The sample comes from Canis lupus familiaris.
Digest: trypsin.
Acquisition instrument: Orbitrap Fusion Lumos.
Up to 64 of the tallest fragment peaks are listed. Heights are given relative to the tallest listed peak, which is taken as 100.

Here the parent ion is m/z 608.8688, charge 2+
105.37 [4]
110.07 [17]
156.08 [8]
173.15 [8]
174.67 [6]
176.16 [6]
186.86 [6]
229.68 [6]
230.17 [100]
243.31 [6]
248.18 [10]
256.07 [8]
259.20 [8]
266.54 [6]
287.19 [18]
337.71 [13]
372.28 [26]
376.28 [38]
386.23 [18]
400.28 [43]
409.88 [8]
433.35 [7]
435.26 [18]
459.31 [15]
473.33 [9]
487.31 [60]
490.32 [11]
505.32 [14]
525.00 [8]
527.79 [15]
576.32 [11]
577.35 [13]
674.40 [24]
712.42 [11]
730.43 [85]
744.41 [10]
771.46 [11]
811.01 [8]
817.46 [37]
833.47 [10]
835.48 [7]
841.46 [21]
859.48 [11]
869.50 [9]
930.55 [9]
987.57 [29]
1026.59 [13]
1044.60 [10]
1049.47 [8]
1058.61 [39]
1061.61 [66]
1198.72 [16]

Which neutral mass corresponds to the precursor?
Subtract 1.00728 from the m/z and multiply the result by 2: 1215.723 Da.

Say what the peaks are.
cleaved tag at 230.17, a1 at 259.20, b1 at 287.19, a2 at 372.28, y1 at 376.28, b2 at 400.28, a3 at 459.31, b3 at 487.31, y2 at 505.32, b5 at 712.42, y4 at 730.43, y5 at 817.46, b6 at 841.46, y6 at 930.55

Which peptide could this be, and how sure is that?
[TMT6plex]-GLSPQEK[TMT6plex], probable

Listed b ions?
b1, b2, b3, b5 and b6.

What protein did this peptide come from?
Tensin 3 (A0A8C0QJA2), residues 697 to 703 (other genes whose proteins hold it: 16).

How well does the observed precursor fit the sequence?
The m/z calculates to 608.8687, so the error is +0.1 ppm.